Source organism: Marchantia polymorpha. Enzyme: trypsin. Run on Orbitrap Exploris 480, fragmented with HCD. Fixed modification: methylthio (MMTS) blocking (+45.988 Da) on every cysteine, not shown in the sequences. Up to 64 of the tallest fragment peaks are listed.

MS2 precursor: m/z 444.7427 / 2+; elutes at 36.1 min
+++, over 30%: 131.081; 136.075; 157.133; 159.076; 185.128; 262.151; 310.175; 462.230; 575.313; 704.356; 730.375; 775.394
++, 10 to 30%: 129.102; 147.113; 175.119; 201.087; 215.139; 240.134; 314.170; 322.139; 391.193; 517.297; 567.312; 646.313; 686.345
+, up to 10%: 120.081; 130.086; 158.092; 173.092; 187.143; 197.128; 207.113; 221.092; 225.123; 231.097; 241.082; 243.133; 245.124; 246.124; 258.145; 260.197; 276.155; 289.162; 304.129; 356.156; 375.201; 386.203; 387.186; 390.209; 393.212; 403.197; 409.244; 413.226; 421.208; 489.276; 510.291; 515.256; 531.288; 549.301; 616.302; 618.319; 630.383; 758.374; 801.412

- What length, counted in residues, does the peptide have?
  8 residues in total.

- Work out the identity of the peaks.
  y1 +R	175.119
y2 +S	262.151
y3 +E	391.193
y4 +A	462.230
y5 +L	575.313
y6 +E	704.356
y7 +A	775.394
b2 +IA	185.128
b3 +E	314.170
y1-NH3	158.092
y2-NH3	245.124
y6-H2O	686.345
y7-NH3	758.374
b4-H2O	409.244
a2	157.133
internal AE-CO	173.092
internal AE	201.087
internal EL-CO	215.139
internal EL-H2O	225.123
internal EL	243.133

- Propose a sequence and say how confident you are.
  IAELAESR
Reliability: secure, 98%
Likely also present: SAYGTVYK (2+, m/z 444.73): y1 147.113, b2 159.076, y2 310.175, b3 322.139, y4 510.291, y5 567.312, y6 730.375, y7 801.412